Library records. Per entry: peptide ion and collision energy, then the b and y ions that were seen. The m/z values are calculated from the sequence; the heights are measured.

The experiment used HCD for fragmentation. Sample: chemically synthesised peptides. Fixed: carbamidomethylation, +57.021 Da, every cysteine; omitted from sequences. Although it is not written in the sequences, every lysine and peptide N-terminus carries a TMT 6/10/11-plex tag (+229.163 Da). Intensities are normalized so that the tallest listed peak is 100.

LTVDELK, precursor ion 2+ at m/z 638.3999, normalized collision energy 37
> 343.254,73 "b(1)"
> 376.276,72 "y(1)"
> 444.302,56 "b(2)"
> 489.360,49 "y(2)"
> 543.370,25 "b(3)"
> 618.402,82 "y(3)"
> 658.397,100 "b(4)"
> 733.429,47 "y(4)"
> 787.440,60 "b(5)"
> 832.498,29 "y(5)"
> 900.524,26 "b(6)"
> 933.545,67 "y(6)"

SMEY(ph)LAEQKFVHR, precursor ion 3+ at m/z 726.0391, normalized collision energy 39
> 175.119,100 "y(1)"
> 312.178,24 "y(2)"
> 317.202,26 "b(1)"
> 411.246,11 "y(3)"
> 448.243,11 "b(2)"
> 458.290,7 "y(5)²⁺"
> 522.319,21 "y(6)²⁺"
> 558.315,11 "y(4)"
> 577.285,20 "b(3)"
> 586.841,7 "y(7)²⁺"
> 622.359,5 "y(8)²⁺"
> 678.901,3 "y(9)²⁺"
> 800.416,3 "y(10)²⁺"
> 809.901,9 "b(9)²⁺"
> 820.315,11 "b(4)"
> 864.937,1 "y(11)²⁺"
> 883.435,9 "b(10)²⁺"
> 915.573,2 "y(5)"
> 932.970,7 "b(11)²⁺"
> 1001.499,11 "b(12)²⁺"
> 1004.436,5 "b(6)"
> 1043.631,2 "y(6)"
> 1133.479,4 "b(7)"
> 1172.674,2 "y(7)"
> 1243.711,2 "y(8)"
> 1261.537,1 "b(8)"

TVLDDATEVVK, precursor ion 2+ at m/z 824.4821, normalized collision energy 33
> 331.218,51 "b(1)"
> 376.276,96 "y(1)"
> 430.286,56 "b(2)"
> 475.344,56 "y(2)"
> 543.370,41 "b(3)"
> 574.413,38 "y(3)"
> 658.397,90 "b(4)"
> 703.455,19 "y(4)"
> 773.424,100 "b(5)"
> 804.503,27 "y(5)"
> 844.461,23 "b(6)"
> 875.540,74 "y(6)"
> 945.509,14 "b(7)"
> 990.567,63 "y(7)"
> 1074.552,40 "b(8)"
> 1105.594,38 "y(8)"
> 1173.620,43 "b(9)"
> 1218.678,28 "y(9)"
> 1272.688,30 "b(10)"
> 1317.746,19 "y(10)"

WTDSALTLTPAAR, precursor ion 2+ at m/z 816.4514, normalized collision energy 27
> 175.119,27 "y(1)"
> 414.246,23 "y(4)"
> 416.250,47 "b(1)"
> 515.294,10 "y(5)"
> 517.297,14 "b(2)"
> 628.378,10 "y(6)"
> 632.324,100 "b(3)"
> 719.356,7 "b(4)"
> 729.425,12 "y(7)"
> 842.509,12 "y(8)"
> 913.547,7 "y(9)"
> 1000.579,83 "y(10)"
> 1004.525,9 "b(7)"
> 1115.605,10 "y(11)"
> 1117.609,9 "b(8)"
> 1216.653,23 "y(12)"
> 1218.657,21 "b(9)"
> 1457.784,7 "b(12)"

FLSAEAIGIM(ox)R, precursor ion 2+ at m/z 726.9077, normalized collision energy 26
> 175.119,69 "y(1)"
> 377.239,100 "b(1)"
> 490.323,77 "b(2)"
> 492.260,23 "y(4)"
> 577.355,31 "b(3)"
> 605.344,15 "y(5)"
> 648.392,31 "b(4)"
> 676.381,62 "y(6)"
> 777.434,92 "b(5)"
> 805.424,15 "y(7)"
> 848.472,62 "b(6)"
> 876.461,23 "y(8)"
> 961.556,85 "b(7)"
> 963.493,62 "y(9)"
> 1018.577,54 "b(8)"
> 1076.577,54 "y(10)"
> 1131.661,46 "b(9)"

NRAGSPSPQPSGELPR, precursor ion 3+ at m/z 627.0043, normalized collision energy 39
> 175.119,7 "y(1)"
> 250.661,3 "b(2)²⁺"
> 272.172,10 "y(2)"
> 314.690,2 "b(4)²⁺"
> 344.213,11 "b(1)"
> 358.206,12 "b(5)²⁺"
> 378.206,14 "y(7)²⁺"
> 385.256,18 "y(3)"
> 406.732,4 "b(6)²⁺"
> 450.248,28 "b(7)²⁺"
> 490.762,6 "y(9)²⁺"
> 498.775,8 "b(8)²⁺"
> 500.314,2 "b(2)"
> 514.298,1 "y(4)"
> 562.804,63 "b(9)²⁺"
> 571.320,8 "y(5)"
> 611.331,7 "b(10)²⁺"
> 628.373,2 "b(4)"
> 654.847,3 "b(11)²⁺"
> 658.352,17 "y(6)"
> 683.357,5 "b(12)²⁺"
> 715.405,6 "b(5)"
> 747.879,31 "b(13)²⁺"
> 755.405,100 "y(7)"
> 804.421,7 "b(14)²⁺"
> 852.947,3 "b(15)²⁺"
> 883.463,9 "y(8)"
> 899.490,13 "b(7)"
> 980.516,16 "y(9)"
> 1067.548,3 "y(10)"
> 1124.601,5 "b(9)"
> 1164.601,3 "y(11)"

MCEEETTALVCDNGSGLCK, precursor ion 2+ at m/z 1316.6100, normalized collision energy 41
> 361.211,53 "b(1)"
> 376.276,60 "y(1)"
> 521.241,52 "b(2)"
> 536.306,66 "y(2)"
> 649.390,17 "y(3)"
> 650.284,74 "b(3)"
> 706.412,38 "y(4)"
> 779.327,96 "b(4)"
> 793.444,22 "y(5)"
> 850.465,35 "y(6)"
> 908.369,100 "b(5)"
> 964.508,42 "y(7)"
> 1009.417,68 "b(6)"
> 1079.535,13 "y(8)"
> 1110.464,64 "b(7)"
> 1181.502,79 "b(8)"
> 1239.566,29 "y(9)"
> 1294.586,40 "b(9)"
> 1338.634,12 "y(10)"
> 1393.654,12 "b(10)"
> 1451.718,7 "y(11)"

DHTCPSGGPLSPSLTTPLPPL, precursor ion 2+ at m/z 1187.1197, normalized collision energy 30
> 229.155,15 "y(2)"
> 326.207,100 "y(3)"
> 345.197,1 "b(1)"
> 482.256,2 "b(2)"
> 536.344,6 "y(5)"
> 626.303,2 "b(10)²⁺"
> 637.392,3 "y(6)"
> 669.819,5 "b(11)²⁺"
> 743.334,4 "b(4)"
> 761.862,4 "b(13)²⁺"
> 818.404,4 "b(14)²⁺"
> 868.927,4 "b(15)²⁺"
> 919.451,7 "b(16)²⁺"
> 927.419,1 "b(6)"
> 967.978,2 "b(17)²⁺"
> 984.441,2 "b(7)"
> 1024.520,11 "b(18)²⁺"
> 1035.609,2 "y(10)"
> 1041.462,3 "b(8)"
> 1073.046,2 "b(19)²⁺"
> 1122.641,2 "y(11)"
> 1251.599,5 "b(10)"
> 1338.631,9 "b(11)"
> 1635.800,1 "b(14)"
> 1736.848,1 "b(15)"
> 1837.895,3 "b(16)"

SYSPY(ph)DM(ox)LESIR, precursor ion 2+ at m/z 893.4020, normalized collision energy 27
> 175.119,42 "y(1)"
> 288.203,8 "y(2)"
> 317.202,30 "b(1)"
> 375.235,39 "y(3)"
> 480.266,66 "b(2)"
> 504.278,12 "y(4)"
> 567.298,100 "b(3)"
> 610.257,3 "y(9)²⁺"
> 617.362,6 "y(5)"
> 764.397,50 "y(6)"
> 1022.407,59 "b(6)"
> 1169.442,5 "b(7)"
> 1219.506,41 "y(9)"
> 1282.526,5 "b(8)"
> 1306.538,26 "y(10)"
> 1411.569,17 "b(9)"
> 1469.602,11 "y(11)"
> 1611.685,5 "b(11)"

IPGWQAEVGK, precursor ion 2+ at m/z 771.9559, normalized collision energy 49
> 343.254,96 "b(1)"
> 376.276,38 "y(1)"
> 433.297,100 "y(2)"
> 440.307,5 "b(2)"
> 497.328,20 "b(3)"
> 532.366,50 "y(3)"
> 661.408,25 "y(4)"
> 683.408,7 "b(4)"
> 732.445,30 "y(5)"
> 811.466,5 "b(5)"
> 860.504,5 "y(6)"
> 1046.583,2 "y(7)"
> 1200.657,3 "y(9)"